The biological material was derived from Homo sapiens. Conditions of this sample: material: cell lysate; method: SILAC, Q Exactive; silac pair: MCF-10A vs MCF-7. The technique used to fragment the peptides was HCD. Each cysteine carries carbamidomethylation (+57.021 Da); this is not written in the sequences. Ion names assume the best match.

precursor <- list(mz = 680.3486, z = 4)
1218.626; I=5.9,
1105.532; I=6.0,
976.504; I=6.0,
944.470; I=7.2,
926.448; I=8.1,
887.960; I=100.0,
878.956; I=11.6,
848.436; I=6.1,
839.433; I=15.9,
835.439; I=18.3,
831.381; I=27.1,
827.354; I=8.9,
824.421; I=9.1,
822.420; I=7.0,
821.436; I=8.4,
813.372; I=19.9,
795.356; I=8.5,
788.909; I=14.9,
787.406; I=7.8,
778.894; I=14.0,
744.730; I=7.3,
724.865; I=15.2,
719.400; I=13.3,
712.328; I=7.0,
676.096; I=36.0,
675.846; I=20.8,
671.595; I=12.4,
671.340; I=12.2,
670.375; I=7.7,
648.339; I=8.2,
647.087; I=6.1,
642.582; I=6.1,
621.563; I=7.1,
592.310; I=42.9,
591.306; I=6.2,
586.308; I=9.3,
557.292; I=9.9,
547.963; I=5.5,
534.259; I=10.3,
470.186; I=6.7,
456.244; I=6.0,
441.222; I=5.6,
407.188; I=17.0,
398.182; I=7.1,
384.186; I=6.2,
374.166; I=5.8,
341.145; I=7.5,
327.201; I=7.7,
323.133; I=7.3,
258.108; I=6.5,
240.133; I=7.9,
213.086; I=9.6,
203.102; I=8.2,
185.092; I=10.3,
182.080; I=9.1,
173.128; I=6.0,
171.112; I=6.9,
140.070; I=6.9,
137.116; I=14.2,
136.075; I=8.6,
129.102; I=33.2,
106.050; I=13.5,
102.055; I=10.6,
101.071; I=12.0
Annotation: 101.07 [imm. Q]; 102.06 [a1]; 106.05 [y1]; 203.10 [a2]; 213.09 [b2-H2O]; 258.11 [internal-QE]; 327.20 [internal-PTK]; 341.15 [b3-H2O]; 407.19 [b7-H2O(2+)]; 456.24 [internal-PTKE]; 470.19 [b4-H2O]; 557.29 [internal-PTKET]; 591.31 [y5]; 592.31 [y15(3+)]; 670.38 [internal-PTKETI]; 675.85 [prec-H2O(4+)]; 676.10 [prec-NH3(4+)]; 712.33 [b6-H2O]; 719.40 [y6]; 724.87 [y12(2+)]; 787.41 [y20(3+)]; 788.91 [y13(2+)]; 813.37 [b7-H2O]; 831.38 [b7]; 839.43 [y14(2+)]; 848.44 [y7]; 878.96 [y15-H2O(2+)]; 887.96 [y15(2+)]; 926.45 [b8-H2O]; 944.47 [b8]; 976.50 [y8]; 1105.53 [y9]; 1218.63 [y10]
Call: ETQEKNTLPTKETIEQEKRSEIS, very strong, 99%
Formula: C113H192N32O45
Theoretical neutral mass: 2717.3719 Da
Precursor error: -2.4 ppm
Backbone bonds with an ion: 13 of 22
Taxon: Homo sapiens
Order not shown by the fragments: E1-Q3, E4-T7, E12-T13, R19-I22